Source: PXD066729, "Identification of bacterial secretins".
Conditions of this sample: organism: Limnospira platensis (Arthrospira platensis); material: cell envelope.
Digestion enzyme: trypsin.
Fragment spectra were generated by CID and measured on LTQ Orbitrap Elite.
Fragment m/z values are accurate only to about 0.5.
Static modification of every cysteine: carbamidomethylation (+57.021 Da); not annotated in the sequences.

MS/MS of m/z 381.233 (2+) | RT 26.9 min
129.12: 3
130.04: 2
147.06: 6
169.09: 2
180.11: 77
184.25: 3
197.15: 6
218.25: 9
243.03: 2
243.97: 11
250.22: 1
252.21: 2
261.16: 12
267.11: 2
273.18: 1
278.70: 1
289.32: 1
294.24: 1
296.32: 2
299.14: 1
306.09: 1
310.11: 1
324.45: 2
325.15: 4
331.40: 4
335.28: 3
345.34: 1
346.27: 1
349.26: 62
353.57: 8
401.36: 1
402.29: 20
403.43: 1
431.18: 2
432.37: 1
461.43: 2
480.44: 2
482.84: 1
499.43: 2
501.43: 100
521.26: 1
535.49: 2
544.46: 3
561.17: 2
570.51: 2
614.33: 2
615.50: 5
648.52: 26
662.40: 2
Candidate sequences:
- M[Oxidation]LVALAK	near certain, 98%
Modified residues: oxidation on M1
Calculated mass: 760.4517 Da
Explained intensity: 40%
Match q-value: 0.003
Precursor neutral mass: 760.451 Da
Residues the ladder does not order: none
Fragment matches:
y1-H2O	129.12
y1	147.06
y2	218.25
b2	261.16
y3	331.40
y4	402.29
y4 M+1	403.43
y5	501.43
b5	544.46
y6	614.33
b6	615.50